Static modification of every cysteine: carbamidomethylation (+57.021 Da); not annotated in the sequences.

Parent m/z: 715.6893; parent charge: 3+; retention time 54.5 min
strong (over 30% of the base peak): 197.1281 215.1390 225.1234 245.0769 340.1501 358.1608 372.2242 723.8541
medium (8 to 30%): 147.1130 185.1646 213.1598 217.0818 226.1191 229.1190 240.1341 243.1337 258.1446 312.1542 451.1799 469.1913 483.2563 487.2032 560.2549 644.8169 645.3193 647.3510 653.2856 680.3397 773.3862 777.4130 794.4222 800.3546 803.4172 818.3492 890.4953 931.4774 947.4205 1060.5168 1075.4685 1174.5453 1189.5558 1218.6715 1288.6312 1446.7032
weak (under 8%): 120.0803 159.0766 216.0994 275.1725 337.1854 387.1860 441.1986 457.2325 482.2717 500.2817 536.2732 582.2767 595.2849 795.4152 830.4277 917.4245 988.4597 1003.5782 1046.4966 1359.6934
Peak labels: 120.08 is immonium F, 147.11 is y1, 159.08 is int. SA, 185.16 is int. LV-CO, 213.16 is int. LV, 215.14 is a2, 217.08 is int. DE-CO, 225.12 is b2-H2O, 226.12 is int. QP, 229.12 is int. LD, 243.13 is b2, 245.08 is int. DE, 258.14 is y2-NH3, 275.17 is y2, 340.15 is b3-H2O, 358.16 is b3, 372.22 is y3, 387.19 is int. SAVE, 457.23 is int. DELV, 469.19 is b4-H2O, 482.27 is y4-H2O, 483.26 is y4-NH3, 487.20 is b4, 500.28 is y4, 582.28 is b5-H2O, 595.28 is y9(2+), 644.82 is y10(2+), 645.32 is y10(2+) isotope, 647.35 is y5, 680.34 is y11(2+), 723.85 is y12(2+), 773.39 is y13(2+), 794.42 is y6, 931.48 is y7, 1060.52 is y8, 1189.56 is y9, 1288.63 is y10, 1446.70 is y12
Peptide call: ELDELVSAVEEHFFQPQK - almost certain, 99%
Mods: none
Formula: C97H145N23O32
Organism: Bos taurus

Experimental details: Source organism: Bos taurus. Experimental condition: strain: Holstein; material: rumen epithelium. The digesting enzyme was trypsin. Fragment spectra were generated by HCD and measured on Q Exactive HF.